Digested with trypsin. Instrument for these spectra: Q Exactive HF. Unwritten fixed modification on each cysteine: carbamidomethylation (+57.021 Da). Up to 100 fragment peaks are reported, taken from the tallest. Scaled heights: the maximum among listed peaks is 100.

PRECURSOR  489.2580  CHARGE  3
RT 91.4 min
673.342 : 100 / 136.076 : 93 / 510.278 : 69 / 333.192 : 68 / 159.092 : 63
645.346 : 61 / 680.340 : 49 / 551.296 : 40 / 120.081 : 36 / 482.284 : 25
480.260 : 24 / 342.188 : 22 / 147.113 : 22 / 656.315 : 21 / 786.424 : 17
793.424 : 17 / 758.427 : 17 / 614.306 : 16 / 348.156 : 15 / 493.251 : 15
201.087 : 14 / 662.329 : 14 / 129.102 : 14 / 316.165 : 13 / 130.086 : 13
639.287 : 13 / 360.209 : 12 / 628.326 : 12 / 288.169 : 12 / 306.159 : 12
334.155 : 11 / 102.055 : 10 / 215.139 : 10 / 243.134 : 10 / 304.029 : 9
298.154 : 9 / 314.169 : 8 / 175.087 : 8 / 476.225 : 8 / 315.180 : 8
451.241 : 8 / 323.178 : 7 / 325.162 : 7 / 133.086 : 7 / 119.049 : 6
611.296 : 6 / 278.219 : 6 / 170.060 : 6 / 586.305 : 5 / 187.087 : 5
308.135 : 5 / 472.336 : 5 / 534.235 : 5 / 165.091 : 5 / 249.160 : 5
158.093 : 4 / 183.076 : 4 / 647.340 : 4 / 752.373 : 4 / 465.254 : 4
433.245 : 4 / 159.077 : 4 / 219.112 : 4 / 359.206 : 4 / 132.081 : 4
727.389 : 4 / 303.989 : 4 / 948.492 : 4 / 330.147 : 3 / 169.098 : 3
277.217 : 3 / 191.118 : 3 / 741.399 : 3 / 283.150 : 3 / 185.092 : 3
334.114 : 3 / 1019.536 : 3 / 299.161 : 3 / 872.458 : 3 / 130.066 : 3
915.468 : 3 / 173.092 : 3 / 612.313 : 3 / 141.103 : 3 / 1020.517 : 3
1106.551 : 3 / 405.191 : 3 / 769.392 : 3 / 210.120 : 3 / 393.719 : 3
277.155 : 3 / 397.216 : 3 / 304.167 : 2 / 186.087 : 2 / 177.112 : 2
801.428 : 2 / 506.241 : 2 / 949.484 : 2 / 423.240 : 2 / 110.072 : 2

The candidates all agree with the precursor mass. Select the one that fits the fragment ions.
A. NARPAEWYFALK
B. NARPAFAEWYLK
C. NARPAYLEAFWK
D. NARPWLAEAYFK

C. The b and y ion matches total 4 for A, 4 for B, 14 for C and 3 for D.

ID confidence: 99%
Matched peaks: Imm-E = 102.06, Imm-F = 120.08, y1-H2O = 129.10, y1-NH3 = 130.09, Imm-Y = 136.08, int. PA-CO = 141.10, y1 = 147.11, a2 = 158.09, Imm-W = 159.09, int. PA = 169.10, int. EA-CO = 173.09, int. EA-H2O = 183.08, b2 = 186.09, int. AF-CO = 191.12, int. EA = 201.09, int. LE-CO = 215.14, int. AF = 219.11, int. LE = 243.13, int. YL-CO = 249.16, int. YL = 277.16, int. FW-CO = 306.16, int. LEA = 314.17, y2-H2O = 315.18, y2-NH3 = 316.17, b3-NH3 = 325.16, int. EAF-H2O = 330.15, y2 = 333.19, int. FW = 334.16, b3 = 342.19, int. EAF = 348.16, b7^2 = 393.72, y6^2 = 397.22, int. AFW = 405.19, y11^3 = 451.24, y3 = 480.26, a5 = 482.28, b5-NH3 = 493.25, b5 = 510.28, int. EAFW = 534.24, y4 = 551.30, a6 = 645.35, b6-NH3 = 656.32, y5-H2O = 662.33, b6 = 673.34, y5 = 680.34, a7 = 758.43, b7-NH3 = 769.39, b7 = 786.42, y6 = 793.42, b8 = 915.47